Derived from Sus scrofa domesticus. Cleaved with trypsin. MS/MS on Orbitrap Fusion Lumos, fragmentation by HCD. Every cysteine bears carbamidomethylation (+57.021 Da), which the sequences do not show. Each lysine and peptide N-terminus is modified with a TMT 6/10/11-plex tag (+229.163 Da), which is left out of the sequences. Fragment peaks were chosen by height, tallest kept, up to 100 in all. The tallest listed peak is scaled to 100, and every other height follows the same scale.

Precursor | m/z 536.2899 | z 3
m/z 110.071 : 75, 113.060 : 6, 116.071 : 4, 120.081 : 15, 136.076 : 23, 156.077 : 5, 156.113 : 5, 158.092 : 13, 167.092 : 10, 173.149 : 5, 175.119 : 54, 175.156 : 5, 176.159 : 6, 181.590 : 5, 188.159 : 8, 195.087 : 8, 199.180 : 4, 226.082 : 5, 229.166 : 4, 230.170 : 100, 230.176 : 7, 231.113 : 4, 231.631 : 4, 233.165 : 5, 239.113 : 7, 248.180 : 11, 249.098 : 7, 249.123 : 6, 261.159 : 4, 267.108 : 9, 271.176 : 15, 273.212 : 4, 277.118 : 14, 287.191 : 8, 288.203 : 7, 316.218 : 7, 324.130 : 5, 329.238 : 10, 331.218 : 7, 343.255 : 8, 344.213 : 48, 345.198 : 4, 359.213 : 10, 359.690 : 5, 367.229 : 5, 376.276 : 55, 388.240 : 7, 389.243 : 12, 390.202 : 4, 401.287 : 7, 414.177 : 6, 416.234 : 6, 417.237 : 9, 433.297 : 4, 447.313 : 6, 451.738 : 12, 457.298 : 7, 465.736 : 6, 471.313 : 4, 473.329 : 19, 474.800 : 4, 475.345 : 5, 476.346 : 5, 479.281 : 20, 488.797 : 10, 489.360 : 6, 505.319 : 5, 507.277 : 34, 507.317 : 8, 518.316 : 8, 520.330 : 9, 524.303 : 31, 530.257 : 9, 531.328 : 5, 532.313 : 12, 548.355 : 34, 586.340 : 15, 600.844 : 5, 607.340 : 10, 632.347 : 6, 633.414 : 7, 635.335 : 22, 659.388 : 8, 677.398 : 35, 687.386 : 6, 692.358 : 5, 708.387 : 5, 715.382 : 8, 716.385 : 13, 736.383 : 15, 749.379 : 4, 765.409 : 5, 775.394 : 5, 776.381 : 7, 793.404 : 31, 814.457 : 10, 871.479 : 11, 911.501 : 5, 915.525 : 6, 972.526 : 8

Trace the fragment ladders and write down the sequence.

In neutral form, the 3+ precursor at m/z 536.2899 has a mass of 1605.848 Da.

y series, C-terminal end first, starting from the mass of water plus a proton (19.018):
y1 175.119: +156.101 = R
y2 288.203: +113.084 = L/I
y3 401.287: +113.084 = L/I
y4 548.355: +147.068 = F
y5 677.398: +129.043 = E
y6 814.457: +137.059 = H
y7 871.479: +57.022 = G
y8 972.526: +101.047 = T
Last y ion to MH+: 634.33 = residues left unassigned

b ladder as read from the N-terminus, with a proton (1.007) as the base:
b1 344.213: +343.206 = N with the terminal +229.16
b2 507.277: +163.064 = Y
b3 635.335: +128.058 = Q
b4 736.383: +101.048 = T
b5 793.404: +57.021 = G

Calculated mass 1605.847 Da; matched peptide NYQTGHEFLLR. Telling L from I takes more than these masses.

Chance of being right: 99%
Peak identities:
immonium H	110.07
immonium F	120.08
immonium Y	136.08
y1-NH3	158.09
GH-CO internal	167.09
y1	175.12
GH internal	195.09
intact tag	230.17
FL-CO internal	233.17
HE-CO internal	239.11
HE-H2O internal	249.10
EF-CO internal	249.12
FL internal	261.16
HE internal	267.11
y2-NH3	271.18
EF internal	277.12
y2	288.20
a1	316.22
GHE internal	324.13
b1	344.21
EFL internal	390.20
y3	401.29
HEF internal	414.18
b6²⁺	465.74
a2	479.28
b2	507.28
b7²⁺	530.26
y4-NH3	531.33
y4	548.36
a3	607.34
b3	635.34
y5-H2O	659.39
y5	677.40
a4	708.39
b4	736.38
a5	765.41
b5-H2O	775.39
b5-NH3	776.38
b5	793.40
y6	814.46
y7	871.48
y8	972.53